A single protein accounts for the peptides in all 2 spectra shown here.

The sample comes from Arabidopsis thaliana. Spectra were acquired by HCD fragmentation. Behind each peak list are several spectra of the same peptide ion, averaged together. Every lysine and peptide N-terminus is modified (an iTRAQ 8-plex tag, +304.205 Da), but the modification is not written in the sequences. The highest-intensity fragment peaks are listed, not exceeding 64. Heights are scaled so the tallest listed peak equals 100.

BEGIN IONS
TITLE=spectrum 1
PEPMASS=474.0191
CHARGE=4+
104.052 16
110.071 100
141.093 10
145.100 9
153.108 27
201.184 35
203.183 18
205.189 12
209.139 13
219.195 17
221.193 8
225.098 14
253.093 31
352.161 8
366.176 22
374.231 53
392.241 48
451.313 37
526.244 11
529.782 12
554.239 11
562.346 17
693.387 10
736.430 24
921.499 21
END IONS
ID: SIGMIDHVPGMK
Reliability: very strong
Assignments: 451.313 is y_1, 736.430 is y_4, 392.241 is b_1, 562.346 is b_3, 693.387 is b_4, 921.499 is b_6, 529.782 is b_7^2, 225.098 is int(DH-CO), 253.093 is int(DH), 352.161 is int(DHV), 366.176 is int(IDH), 104.052 is imm. M, 110.071 is imm. H

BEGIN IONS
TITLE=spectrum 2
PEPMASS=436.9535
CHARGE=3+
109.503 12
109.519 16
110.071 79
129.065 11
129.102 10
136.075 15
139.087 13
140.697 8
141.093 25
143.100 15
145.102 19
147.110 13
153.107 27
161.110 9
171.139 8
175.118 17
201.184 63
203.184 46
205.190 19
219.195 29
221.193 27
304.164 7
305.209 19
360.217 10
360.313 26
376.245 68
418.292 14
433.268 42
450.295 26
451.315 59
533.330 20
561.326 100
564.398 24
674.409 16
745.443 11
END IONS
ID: AGQLALK
Reliability: very strong
Assignments: 451.315 is y_1, 564.398 is y_2, 376.245 is b_1, 433.268 is b_2, 561.326 is b_3, 674.409 is b_4, 745.443 is b_5, 533.330 is a_3, 305.209 is whole tag

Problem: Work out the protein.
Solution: Thiamine thiazole synthase, chloroplastic (THI1, Q38814).

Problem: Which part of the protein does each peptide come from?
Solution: SIGMIDHVPGMK (247-258), AGQLALK (310-316).

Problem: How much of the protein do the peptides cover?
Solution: The sequence coverage is 19 of 349 residues, equal to 5%.